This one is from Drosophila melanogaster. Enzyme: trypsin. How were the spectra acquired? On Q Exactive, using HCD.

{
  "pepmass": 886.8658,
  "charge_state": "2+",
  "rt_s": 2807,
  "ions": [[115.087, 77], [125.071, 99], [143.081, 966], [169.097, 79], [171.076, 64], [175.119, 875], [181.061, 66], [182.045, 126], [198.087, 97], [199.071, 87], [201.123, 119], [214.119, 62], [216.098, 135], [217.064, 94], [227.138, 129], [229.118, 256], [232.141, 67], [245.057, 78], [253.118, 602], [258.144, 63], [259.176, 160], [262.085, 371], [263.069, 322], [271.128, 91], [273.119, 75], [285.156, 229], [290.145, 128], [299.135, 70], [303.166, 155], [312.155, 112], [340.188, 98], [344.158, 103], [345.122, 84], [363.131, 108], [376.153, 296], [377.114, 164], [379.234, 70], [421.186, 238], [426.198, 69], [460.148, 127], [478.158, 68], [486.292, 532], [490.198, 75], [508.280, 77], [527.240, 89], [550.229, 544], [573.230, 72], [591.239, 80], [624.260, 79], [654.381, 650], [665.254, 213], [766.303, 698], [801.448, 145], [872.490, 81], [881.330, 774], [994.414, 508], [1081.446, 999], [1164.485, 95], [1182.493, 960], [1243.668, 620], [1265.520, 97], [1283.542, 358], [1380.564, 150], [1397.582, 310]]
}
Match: LDM[+15.9949]NTTSLDTDEMDR (99%)
Mods: oxidation on M3; Error: -3.9 ppm; Explained intensity: 61%; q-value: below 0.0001; Protein match: Caper, isoform A (Caper, Q9VM49); Position in protein: 415-429; Taxon: Drosophila melanogaster; Observed mass: 1771.717 Da
Fragment matches: y1+ = 175.119; internal NT-H2O = 198.087; a2+ = 201.123; internal NT = 216.098; b2+ = 229.118; internal M[+15.9949]N = 262.085; internal DM[+15.9949] = 263.069; y2-NH3+ = 273.119; y2+ = 290.145; b3-CH4SO+ = 312.155; internal M[+15.9949]NT-H2O = 345.122; internal M[+15.9949]NT = 363.131; b3+ = 376.153; internal DM[+15.9949]N = 377.114; y3+ = 421.186; b4-CH4SO+ = 426.198; internal DM[+15.9949]NT = 478.158; b4+ = 490.198; y4+ = 550.229; b5-H2O+ = 573.230; b5+ = 591.239; y5+ = 665.254; y6+ = 766.303; y7+ = 881.330; y8+ = 994.414; y9+ = 1081.446; y10-H2O+ = 1164.485; y10+ = 1182.493; y11-H2O+ = 1265.520; y11+ = 1283.542; y12-NH3+ = 1380.564; y12+ = 1397.582